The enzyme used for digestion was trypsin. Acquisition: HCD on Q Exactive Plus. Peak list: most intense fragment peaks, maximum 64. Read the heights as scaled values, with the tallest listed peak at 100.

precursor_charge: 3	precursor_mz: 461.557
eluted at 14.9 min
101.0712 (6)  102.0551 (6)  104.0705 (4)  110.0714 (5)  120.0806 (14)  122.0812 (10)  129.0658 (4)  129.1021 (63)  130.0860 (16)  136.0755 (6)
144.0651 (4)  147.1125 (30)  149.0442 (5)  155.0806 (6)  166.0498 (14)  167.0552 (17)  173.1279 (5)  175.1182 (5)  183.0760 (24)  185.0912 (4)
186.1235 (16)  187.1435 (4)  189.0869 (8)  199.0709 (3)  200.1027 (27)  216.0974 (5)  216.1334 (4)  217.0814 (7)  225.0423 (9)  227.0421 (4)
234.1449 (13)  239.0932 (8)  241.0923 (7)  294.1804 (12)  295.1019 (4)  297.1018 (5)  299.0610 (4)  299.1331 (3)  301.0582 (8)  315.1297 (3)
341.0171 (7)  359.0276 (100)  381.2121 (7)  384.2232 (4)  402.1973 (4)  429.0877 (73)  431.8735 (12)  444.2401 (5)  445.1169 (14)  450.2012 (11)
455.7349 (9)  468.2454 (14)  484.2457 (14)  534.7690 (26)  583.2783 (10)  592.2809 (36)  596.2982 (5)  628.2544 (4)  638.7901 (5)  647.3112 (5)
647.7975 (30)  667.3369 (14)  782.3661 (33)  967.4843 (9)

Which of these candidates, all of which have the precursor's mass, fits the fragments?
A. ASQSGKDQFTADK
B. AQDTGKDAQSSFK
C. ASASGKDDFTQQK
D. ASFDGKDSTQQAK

Option B, AQDTGKDAQSSFK. Per candidate, the matched b and y ions number 1 for A, 14 for B, 1 for C and 1 for D.

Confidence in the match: very strong
What each peak is: 129.1021 (y1-H2O), 592.2809 (y11^2+), 782.3661 (y7), 647.7975 (y12-NH3^2+), 147.1125 (y1), 200.1027 (b2), 534.7690 (y10^2+), 183.0760 (b2-NH3), 130.0860 (y1-NH3), 667.3369 (y6), 468.2454 (y4), 120.0806 (imm(F)), 484.2457 (y9^2+), 294.1804 (y2), 583.2783 (b6-H2O), 455.7349 (y8^2+), 967.4843 (y9), 381.2121 (y3), 101.0712 (imm(Q)), 647.3112 (y12-H2O^2+), 596.2982 (y5), 402.1973 (int(DTGK)), 315.1297 (b3)